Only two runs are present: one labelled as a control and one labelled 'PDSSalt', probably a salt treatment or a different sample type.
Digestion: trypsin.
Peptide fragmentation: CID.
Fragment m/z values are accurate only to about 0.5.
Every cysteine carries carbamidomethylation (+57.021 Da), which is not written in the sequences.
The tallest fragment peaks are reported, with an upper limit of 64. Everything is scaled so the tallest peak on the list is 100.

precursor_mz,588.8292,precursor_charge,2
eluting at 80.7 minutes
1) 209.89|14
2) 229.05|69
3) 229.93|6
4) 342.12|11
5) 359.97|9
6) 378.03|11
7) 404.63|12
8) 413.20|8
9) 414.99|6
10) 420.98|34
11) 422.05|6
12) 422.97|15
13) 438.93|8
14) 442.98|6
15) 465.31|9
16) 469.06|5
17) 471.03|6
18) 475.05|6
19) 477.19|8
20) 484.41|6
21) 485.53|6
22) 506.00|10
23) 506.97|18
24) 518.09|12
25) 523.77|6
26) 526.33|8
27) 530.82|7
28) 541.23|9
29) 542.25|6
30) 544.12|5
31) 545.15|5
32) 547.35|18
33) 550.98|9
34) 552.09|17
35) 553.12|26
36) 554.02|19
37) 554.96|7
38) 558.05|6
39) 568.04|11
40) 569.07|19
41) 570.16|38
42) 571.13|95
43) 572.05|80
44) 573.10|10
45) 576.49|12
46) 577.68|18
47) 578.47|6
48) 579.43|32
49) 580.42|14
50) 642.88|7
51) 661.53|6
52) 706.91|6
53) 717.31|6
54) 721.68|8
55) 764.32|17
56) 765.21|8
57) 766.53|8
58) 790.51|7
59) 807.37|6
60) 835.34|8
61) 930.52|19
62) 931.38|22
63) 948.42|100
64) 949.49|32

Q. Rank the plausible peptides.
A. YDVVTSVAIPL
Est. probability: 99%
Other candidates: nothing close

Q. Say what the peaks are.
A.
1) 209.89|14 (n/a)
2) 229.05|69 (y2)
3) 229.93|6 (n/a)
4) 342.12|11 (y3)
5) 359.97|9 (b3-H2O)
6) 378.03|11 (b3)
7) 404.63|12 (n/a)
8) 413.20|8 (y4)
9) 414.99|6 (n/a)
10) 420.98|34 (n/a)
11) 422.05|6 (n/a)
12) 422.97|15 (n/a)
13) 438.93|8 (n/a)
14) 442.98|6 (n/a)
15) 465.31|9 (n/a)
16) 469.06|5 (n/a)
17) 471.03|6 (n/a)
18) 475.05|6 (n/a)
19) 477.19|8 (b4)
20) 484.41|6 (n/a)
21) 485.53|6 (n/a)
22) 506.00|10 (n/a)
23) 506.97|18 (n/a)
24) 518.09|12 (n/a)
25) 523.77|6 (n/a)
26) 526.33|8 (n/a)
27) 530.82|7 (n/a)
28) 541.23|9 (n/a)
29) 542.25|6 (n/a)
30) 544.12|5 (n/a)
31) 545.15|5 (n/a)
32) 547.35|18 (n/a)
33) 550.98|9 (n/a)
34) 552.09|17 (n/a)
35) 553.12|26 (n/a)
36) 554.02|19 (n/a)
37) 554.96|7 (n/a)
38) 558.05|6 (n/a)
39) 568.04|11 (n/a)
40) 569.07|19 (n/a)
41) 570.16|38 (n/a)
42) 571.13|95 (n/a)
43) 572.05|80 (n/a)
44) 573.10|10 (n/a)
45) 576.49|12 (n/a)
46) 577.68|18 (n/a)
47) 578.47|6 (n/a)
48) 579.43|32 (p-H2O²⁺)
49) 580.42|14 (n/a)
50) 642.88|7 (n/a)
51) 661.53|6 (n/a)
52) 706.91|6 (n/a)
53) 717.31|6 (n/a)
54) 721.68|8 (n/a)
55) 764.32|17 (b7)
56) 765.21|8 (b7+i)
57) 766.53|8 (n/a)
58) 790.51|7 (n/a)
59) 807.37|6 (a8)
60) 835.34|8 (b8)
61) 930.52|19 (b9-H2O)
62) 931.38|22 (n/a)
63) 948.42|100 (b9)
64) 949.49|32 (b9+i)